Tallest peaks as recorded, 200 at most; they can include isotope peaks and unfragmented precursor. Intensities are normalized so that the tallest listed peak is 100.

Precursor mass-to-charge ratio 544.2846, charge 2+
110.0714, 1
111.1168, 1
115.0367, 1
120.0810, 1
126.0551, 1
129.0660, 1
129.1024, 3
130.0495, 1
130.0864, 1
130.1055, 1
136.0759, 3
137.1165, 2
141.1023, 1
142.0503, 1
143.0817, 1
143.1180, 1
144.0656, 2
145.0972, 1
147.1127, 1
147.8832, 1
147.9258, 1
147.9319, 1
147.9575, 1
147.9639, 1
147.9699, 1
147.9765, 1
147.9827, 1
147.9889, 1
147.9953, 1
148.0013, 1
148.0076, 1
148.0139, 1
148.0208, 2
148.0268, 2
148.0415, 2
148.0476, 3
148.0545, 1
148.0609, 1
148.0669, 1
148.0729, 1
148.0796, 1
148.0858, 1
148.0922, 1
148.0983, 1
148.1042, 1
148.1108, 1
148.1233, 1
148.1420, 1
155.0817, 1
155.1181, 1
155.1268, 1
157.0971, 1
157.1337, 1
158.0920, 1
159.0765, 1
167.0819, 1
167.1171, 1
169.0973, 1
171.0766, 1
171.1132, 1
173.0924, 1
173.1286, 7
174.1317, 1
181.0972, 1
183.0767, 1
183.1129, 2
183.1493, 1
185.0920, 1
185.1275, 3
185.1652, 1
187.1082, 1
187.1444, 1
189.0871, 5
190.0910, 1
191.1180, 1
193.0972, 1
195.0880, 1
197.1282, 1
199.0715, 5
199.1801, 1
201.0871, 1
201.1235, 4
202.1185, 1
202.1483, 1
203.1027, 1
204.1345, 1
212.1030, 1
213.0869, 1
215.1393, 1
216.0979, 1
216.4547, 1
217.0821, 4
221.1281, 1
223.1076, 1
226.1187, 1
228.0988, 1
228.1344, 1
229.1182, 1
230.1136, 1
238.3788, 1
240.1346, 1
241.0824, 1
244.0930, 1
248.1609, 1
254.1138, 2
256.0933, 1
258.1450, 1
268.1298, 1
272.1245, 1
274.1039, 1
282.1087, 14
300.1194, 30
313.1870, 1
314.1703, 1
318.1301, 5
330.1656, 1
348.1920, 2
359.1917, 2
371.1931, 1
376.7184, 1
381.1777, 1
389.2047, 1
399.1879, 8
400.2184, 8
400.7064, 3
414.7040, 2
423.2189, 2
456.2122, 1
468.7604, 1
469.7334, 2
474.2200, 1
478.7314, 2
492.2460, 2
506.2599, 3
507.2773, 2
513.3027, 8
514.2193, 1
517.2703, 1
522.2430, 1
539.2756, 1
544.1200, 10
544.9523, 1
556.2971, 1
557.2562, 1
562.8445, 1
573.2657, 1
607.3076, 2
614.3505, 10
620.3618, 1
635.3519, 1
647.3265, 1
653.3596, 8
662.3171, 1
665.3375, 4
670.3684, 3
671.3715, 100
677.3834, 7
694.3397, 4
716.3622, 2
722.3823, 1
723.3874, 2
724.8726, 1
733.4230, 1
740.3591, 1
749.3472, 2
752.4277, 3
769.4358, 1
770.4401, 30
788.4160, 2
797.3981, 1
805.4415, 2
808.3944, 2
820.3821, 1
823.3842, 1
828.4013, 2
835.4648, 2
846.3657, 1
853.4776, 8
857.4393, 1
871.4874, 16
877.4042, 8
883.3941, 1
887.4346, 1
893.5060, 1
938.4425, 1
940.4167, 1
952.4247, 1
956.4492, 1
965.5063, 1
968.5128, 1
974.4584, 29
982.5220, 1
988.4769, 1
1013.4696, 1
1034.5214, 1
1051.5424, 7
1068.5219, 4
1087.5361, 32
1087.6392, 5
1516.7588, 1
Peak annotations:
129.1024,int VG-28
130.1055,int VG-28 13C
157.0971,int VG
159.0765,int GT
167.1171,y1-18
173.1286,int TV-28
174.1317,int TV-28 13C
183.1129,int TV-18
185.0920,int TT-18
185.1275,y1
187.1444,int TL-28
189.0871,a2
190.0910,a2 13C
197.1282,int TL-18
199.0715,b2-18
201.1235,int TV
203.1027,int TT
215.1393,int TL
216.0979,int SQ
217.0821,b2
240.1346,int TVG-18
258.1450,int TVG
300.1194,b3-18
313.1870,y2
318.1301,b3
359.1917,int TTVG
376.7184,y7-18(2+)
399.1879,b4-18
400.2184,y3
456.2122,b5-18
474.2200,b5
513.3027,y4
557.2562,b6-18
614.3505,y5
653.3596,y6-18
671.3715,y6
752.4277,y7-18
770.4401,y7
853.4776,y8-18
871.4874,y8
Peptide candidates:
1. DTTVGTLSQR(+10.01)	secure
Calculated monoisotopic mass: 1086.5545 Da; Explained intensity: 52%; Cleavages seen: 8 of 9; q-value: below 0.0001; Protein match: 26S proteasome non-ATPase regulatory subunit 7 (PSMD7, P51665); Organism: Homo sapiens; Measured neutral mass: 1086.555 Da; Order taken from the database: D1-T2

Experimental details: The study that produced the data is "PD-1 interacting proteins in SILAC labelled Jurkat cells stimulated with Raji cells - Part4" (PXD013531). The origin of the sample is Homo sapiens. Recorded for this sample: strain: Jurkat T cells with heavy-labelled Raji B cells; material: PD-1-OST affinity-purified complexes from cell lysate; extract: Strep-Tactin affinity purification. Digested with trypsin. The measurements were made on Orbitrap Fusion Lumos. Fragment m/z values are singly charged equivalents where a charge could be assigned, and as recorded otherwise.